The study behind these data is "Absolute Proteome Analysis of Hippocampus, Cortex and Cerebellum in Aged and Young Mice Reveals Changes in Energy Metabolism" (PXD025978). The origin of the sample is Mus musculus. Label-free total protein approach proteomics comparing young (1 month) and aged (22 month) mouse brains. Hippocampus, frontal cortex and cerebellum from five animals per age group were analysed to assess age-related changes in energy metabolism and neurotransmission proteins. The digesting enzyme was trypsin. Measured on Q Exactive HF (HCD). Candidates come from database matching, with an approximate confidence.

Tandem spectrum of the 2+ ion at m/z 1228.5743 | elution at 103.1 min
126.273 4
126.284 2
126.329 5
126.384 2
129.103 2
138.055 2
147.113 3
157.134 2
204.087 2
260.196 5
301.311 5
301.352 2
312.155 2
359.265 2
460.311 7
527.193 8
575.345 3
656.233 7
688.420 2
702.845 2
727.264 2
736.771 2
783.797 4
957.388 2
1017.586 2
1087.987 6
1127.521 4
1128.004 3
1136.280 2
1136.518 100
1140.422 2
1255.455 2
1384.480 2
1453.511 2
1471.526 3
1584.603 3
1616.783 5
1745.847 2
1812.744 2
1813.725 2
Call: AIPPGCGDEPEEEDESILDTVIK
Est. probability: 99%
PTMs: none; Chemical formula: C104H166N24O42S; Theoretical neutral mass: 2455.1312 Da; Bond coverage: 11 of 22; Protein match: Complexin-1 (Cplx1, P63040); Organism: Mus musculus; Observed mass: 2455.134 Da
Annotated peaks:
y1-H2O+ 129.103
y1+ 147.113
a2+ 157.134
y2+ 260.196
y3+ 359.265
y4+ 460.311
internal-PPGCGD 527.193
y5+ 575.345
y6+ 688.420
y9+ 1017.586
y20++ 1087.987
y21-H2O++ 1127.521
y21-NH3++ 1128.004
y21++ 1136.518
y14+ 1616.783
y15+ 1745.847